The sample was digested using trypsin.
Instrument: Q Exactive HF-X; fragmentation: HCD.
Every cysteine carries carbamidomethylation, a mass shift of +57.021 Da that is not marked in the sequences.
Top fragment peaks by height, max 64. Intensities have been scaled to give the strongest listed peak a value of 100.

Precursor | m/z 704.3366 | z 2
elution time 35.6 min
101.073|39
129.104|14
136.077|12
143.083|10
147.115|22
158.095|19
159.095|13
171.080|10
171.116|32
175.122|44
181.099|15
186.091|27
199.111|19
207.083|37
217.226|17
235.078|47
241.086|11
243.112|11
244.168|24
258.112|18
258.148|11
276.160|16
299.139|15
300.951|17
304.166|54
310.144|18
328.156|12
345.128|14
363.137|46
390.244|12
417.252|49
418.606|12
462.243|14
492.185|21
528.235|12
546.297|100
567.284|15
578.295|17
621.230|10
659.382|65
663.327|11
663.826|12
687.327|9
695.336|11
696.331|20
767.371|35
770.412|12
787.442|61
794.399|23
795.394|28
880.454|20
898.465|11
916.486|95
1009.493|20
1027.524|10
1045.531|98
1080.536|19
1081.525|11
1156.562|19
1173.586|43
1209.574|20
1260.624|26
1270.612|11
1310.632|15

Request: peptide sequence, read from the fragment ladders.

Precursor m/z 704.3366 at 2+ works out to 1406.659 Da neutral mass.

The y series goes from the C-terminus, and its starting value is water plus a proton (19.018):
y1 175.122: +156.104 = R
y2 304.166: +129.044 = E
y3 417.252: +113.086 = L/I
y4 546.297: +129.045 = E
y5 659.382: +113.085 = L/I
y6 787.442: +128.060 = Q
y7 916.486: +129.044 = E
y8 1045.531: +129.045 = E
y9 1173.586: +128.055 = Q
y10 1260.624: +87.038 = S
Step from the last y ion to MH+: 147.04 = M(+15.99)

b ions, from the N-terminus, starting at a proton (1.007):
b2 235.078: +234.071 = maybe M(+15.99) + S; order not shown
b3 363.137: +128.059 = Q
b4 492.185: +129.048 = E
b5 621.230: +129.045 = E

The match is M(ox)SQEEQIEIER (calculated mass 1406.635 Da). The mass differences alone cannot distinguish L from I.

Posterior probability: 99%
Identified fragments: Imm-Q = 101.07 | y1-NH3 = 158.10 | b2-CH4SO = 171.08 | y1 = 175.12 | a2 = 207.08 | b2 = 235.08 | internal QE = 258.11 | b3-CH4SO = 299.14 | y2 = 304.17 | b3-H2O = 345.13 | b3 = 363.14 | y3 = 417.25 | b4 = 492.19 | y4 = 546.30 | y9-H2O²⁺ = 578.30 | b5 = 621.23 | y5 = 659.38 | prec-H2O²⁺ = 695.34 | y6-NH3 = 770.41 | y6 = 787.44 | y7 = 916.49 | y8-H2O = 1027.52 | y8 = 1045.53 | y9-NH3 = 1156.56 | y9 = 1173.59 | y10 = 1260.62